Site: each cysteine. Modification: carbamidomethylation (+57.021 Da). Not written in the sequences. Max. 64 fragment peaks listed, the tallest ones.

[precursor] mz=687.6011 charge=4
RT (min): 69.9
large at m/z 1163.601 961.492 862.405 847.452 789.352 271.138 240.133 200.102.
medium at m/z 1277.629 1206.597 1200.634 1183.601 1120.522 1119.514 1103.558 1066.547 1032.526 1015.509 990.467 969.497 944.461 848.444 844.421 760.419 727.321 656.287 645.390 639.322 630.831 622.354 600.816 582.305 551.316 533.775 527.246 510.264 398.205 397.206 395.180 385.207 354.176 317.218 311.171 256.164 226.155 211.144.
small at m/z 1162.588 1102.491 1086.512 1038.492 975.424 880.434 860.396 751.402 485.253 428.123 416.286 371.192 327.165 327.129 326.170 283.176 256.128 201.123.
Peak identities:
ion	m/z
y3	317.218
y4	416.286
y6	645.390
y7	760.419
y8	847.452
y9	961.492
y10	1032.526
y11	1103.558
y12++	600.816
b2	200.102
b3	271.138
b6	510.264
y9-NH3	944.461
y10-NH3	1015.509
y12-NH3	1183.601
internal APA	240.133
internal APAA	311.171
internal PVE	326.170
internal PAAS	327.165
internal PAAN	354.176
internal PVEA	397.206
internal PAASA	398.205
internal PAASAE	527.246
internal PKPVE	551.316
internal PKPVEA	622.354
Assignment: AQAPAASAEEPKPVEAPAANSDQTVAVK
Confidence: 0.90
Other possibilities: none close
Chemical formula: C117H191N33O43 | Theoretical neutral mass: 2746.3774 Da | Backbone bonds with an ion: 12 of 27 | Observed mass: 2746.375 Da | Order not fixed by the main ion series: A1-Q2, P4-A6, S7-A16, Q23-T24, A26-K28

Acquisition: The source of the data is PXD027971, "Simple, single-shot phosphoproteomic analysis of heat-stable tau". The study's record names Macaca mulatta and Rattus norvegicus. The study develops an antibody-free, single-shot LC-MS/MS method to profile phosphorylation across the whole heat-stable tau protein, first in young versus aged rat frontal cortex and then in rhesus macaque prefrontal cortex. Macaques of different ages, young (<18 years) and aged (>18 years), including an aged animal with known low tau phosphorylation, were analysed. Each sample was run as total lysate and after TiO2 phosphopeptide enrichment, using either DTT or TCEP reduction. Sample conditions: material: dorsolateral prefrontal cortex; time: 19.5 years of age; age group: aged, low tau phosphorylation; extract: heat-stable fraction, total lysate (unenriched). The proteins had been digested by trypsin. The instrument was Q Exactive.